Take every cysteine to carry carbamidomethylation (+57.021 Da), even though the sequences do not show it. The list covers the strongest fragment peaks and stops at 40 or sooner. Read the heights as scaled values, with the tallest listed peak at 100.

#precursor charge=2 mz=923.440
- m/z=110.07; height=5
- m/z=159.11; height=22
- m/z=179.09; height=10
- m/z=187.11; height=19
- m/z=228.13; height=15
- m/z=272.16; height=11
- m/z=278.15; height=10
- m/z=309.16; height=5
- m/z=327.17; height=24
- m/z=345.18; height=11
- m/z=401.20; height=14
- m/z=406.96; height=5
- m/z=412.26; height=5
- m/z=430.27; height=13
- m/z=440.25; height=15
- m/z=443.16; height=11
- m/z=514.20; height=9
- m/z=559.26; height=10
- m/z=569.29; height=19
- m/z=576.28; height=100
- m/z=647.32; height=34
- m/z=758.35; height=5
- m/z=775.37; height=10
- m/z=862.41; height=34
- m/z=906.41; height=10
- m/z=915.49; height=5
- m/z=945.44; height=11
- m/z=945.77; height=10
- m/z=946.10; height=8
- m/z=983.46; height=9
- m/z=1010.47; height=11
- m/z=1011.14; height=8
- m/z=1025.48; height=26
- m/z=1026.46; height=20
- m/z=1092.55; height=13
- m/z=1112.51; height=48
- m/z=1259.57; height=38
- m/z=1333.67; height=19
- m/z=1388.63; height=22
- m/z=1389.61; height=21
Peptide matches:
* SVTGLEFSYSQAPSNMK | 99%
Bonds covered: 10 of 16
Source protein: Solute carrier family 15 member 1 (SLC15A1, P46059)
Residues: 599-615
Species: Homo sapiens
Precursor neutral mass: 1844.865 Da
Order not fixed by the main ion series: S1-V2, T3-G4, L5-E6, P13-N15, M16-K17
Fragment matches: 159.11 a2, 187.11 b2, 272.16 internal-TGL, 278.15 y2, 327.17 b4-H2O, 345.18 b4, 401.20 internal-TGLE, 440.25 b5-H2O, 559.26 y5-NH3, 569.29 b6-H2O, 576.28 y5, 647.32 y6, 758.35 y7-NH3, 775.37 y7, 862.41 y8, 1025.48 y9, 1112.51 y10, 1259.57 y11

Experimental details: The sample was obtained from Homo sapiens. Fragmentation | HCD.